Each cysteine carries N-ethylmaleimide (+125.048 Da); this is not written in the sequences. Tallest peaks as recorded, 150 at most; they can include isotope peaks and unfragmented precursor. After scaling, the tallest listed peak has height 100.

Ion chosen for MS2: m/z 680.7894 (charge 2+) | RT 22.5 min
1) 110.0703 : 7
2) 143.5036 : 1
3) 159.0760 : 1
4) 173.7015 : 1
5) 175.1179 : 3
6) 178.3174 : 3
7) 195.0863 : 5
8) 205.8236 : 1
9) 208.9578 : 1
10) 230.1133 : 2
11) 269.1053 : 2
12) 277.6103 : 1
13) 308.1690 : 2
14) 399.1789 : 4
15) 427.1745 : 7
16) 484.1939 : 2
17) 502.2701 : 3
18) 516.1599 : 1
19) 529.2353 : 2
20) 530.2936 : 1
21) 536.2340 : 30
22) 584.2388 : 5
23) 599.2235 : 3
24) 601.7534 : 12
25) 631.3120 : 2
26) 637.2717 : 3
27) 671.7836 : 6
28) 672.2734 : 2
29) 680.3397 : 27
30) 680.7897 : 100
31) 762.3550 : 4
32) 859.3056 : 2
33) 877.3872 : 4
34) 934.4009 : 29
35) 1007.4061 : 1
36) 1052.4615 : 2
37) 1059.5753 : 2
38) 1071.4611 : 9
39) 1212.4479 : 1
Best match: SAMHGDMEQAQR 99%
Mods: none | Formula: C52H85N19O20S2 | Mass error: -1.3 ppm | Cleavages seen: 9 of 11
Fragment matches: {"680.7897": "p(2+)", "536.2340": "y9(2+)", "934.4009": "y8", "601.7534": "y10(2+)", "1071.4611": "y9", "110.0703": "immonium H", "427.1745": "b4", "671.7836": "p-H2O(2+)", "195.0863": "int HG", "877.3872": "y7", "399.1789": "a4", "762.3550": "y6", "502.2701": "y4", "599.2235": "b6", "175.1179": "y1", "637.2717": "y11(2+)", "672.2734": "p-NH3(2+)", "269.1053": "int MH", "484.1939": "b5", "859.3056": "b8", "631.3120": "y5", "159.0760": "b2"}

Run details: Organisms in this study: Yarrowia lipolytica and Rhodotorula toruloides. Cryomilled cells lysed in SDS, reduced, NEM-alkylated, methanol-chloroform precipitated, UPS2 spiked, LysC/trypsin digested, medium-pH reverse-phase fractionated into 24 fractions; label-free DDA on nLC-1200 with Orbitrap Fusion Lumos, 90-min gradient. Recorded for this sample: strain: IFO0880; material: cells; method: label-free data-dependent acquisition, Orbitrap Fusion Lumos. Digestion was done with trypsin. Dissociation method: HCD.